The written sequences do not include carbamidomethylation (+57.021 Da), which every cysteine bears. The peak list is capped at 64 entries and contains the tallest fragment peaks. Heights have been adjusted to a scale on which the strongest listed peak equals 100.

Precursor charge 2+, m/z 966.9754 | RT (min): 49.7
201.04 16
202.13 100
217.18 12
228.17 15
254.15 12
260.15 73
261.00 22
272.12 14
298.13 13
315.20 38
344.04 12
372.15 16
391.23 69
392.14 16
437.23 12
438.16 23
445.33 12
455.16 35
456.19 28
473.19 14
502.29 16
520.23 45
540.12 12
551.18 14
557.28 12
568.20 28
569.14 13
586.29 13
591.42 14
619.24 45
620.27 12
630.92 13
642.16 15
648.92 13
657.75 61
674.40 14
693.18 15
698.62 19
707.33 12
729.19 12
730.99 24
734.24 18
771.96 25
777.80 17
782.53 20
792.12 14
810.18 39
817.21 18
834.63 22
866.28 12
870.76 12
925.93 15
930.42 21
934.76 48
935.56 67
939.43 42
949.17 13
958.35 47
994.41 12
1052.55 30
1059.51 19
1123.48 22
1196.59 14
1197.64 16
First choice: SNLGTLSHELM(ox)DVEMLK [99%]
Modified residues: oxidation on M11; Calculated mass: 1931.9332 Da; Mass error: +1.5 ppm; Intensity explained: 56%; Bonds covered: 14 of 16; Source protein: Uncharacterized protein YvlB (yvlB, O34628); Position in protein: 309-325; Organism: Bacillus subtilis; Precursor neutral mass: 1931.936 Da
Assigned peaks:
201.04 16 n/a
202.13 100 b2
217.18 12 n/a
228.17 15 n/a
254.15 12 n/a
260.15 73 y2
261.00 22 n/a
272.12 14 n/a
298.13 13 b3-17
315.20 38 b3
344.04 12 n/a
372.15 16 b4
391.23 69 y3
392.14 16 y3 iso1
437.23 12 n/a
438.16 23 n/a
445.33 12 n/a
455.16 35 b5-18
456.19 28 n/a
473.19 14 b5
502.29 16 n/a
520.23 45 y4
540.12 12 n/a
551.18 14 n/a
557.28 12 n/a
568.20 28 b6-18
569.14 13 b6-18 iso1
586.29 13 b6
591.42 14 n/a
619.24 45 y5
620.27 12 y5 iso1
630.92 13 y10(2+)
642.16 15 n/a
648.92 13 n/a
657.75 61 b12(2+)
674.40 14 y11(2+)
693.18 15 n/a
698.62 19 n/a
707.33 12 n/a
729.19 12 n/a
730.99 24 y12(2+)
734.24 18 y6
771.96 25 n/a
777.80 17 n/a
782.53 20 n/a
792.12 14 n/a
810.18 39 y14(2+) or b8
817.21 18 n/a
834.63 22 n/a
866.28 12 n/a
870.76 12 n/a
925.93 15 n/a
930.42 21 n/a
934.76 48 n/a
935.56 67 n/a
939.43 42 b9
949.17 13 n/a
958.35 47 precursor-18(2+)
994.41 12 y8
1052.55 30 b10
1059.51 19 n/a
1123.48 22 y9
1196.59 14 n/a
1197.64 16 n/a

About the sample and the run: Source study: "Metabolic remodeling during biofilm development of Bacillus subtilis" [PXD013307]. Sample from Bacillus subtilis subsp. subtilis NCIB 3610 = ATCC 6051 = DSM 10. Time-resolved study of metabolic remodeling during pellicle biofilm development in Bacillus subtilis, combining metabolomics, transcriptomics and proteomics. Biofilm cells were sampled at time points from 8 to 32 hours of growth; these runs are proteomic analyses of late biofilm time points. Sample details: strain: NCIB 3610; material: pellicle biofilm cells; time: 28 h. The digesting enzyme was trypsin. Fragmentation method: HCD. Expect fragment mass errors of up to 0.5 m/z.